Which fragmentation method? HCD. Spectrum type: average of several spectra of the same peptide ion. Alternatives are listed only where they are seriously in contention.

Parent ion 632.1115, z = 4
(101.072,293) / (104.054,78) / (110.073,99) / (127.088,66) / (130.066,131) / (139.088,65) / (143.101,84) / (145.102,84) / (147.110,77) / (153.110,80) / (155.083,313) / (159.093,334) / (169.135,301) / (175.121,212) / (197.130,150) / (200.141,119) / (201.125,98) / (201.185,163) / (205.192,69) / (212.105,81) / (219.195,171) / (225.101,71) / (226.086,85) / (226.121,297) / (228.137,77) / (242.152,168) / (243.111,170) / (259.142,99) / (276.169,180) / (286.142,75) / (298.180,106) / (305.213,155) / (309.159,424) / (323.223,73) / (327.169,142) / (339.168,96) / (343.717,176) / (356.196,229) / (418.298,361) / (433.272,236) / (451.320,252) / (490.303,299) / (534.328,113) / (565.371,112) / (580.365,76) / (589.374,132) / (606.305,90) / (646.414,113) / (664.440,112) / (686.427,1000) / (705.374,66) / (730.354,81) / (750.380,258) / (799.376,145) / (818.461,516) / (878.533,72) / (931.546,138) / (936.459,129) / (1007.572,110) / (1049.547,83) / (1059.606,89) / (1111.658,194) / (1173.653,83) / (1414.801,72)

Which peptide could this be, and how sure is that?
* [iTRAQ8plex]-IDIGDLQNLQPGATVPVTLTR (very high)

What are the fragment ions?
immonium Q 101.072
y1 175.121
int PGA 226.121
y2-NH3 259.142
y2 276.169
int DIG 286.142
int TVP 298.180
cleaved tag 305.213
int PGAT 327.169
y6(2+) 343.717
int LQN 356.196
b1 418.298
y4 490.303
y5 589.374
b3 646.414
y6 686.427
b5 818.461
b6 931.546
b7 1059.606
y11 1111.658
b8 1173.653
b10 1414.801

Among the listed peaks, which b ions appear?
b1, b3, b5, b6, b7, b8 and b10.

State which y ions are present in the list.
y1, y2, y4, y5, y6 and y11.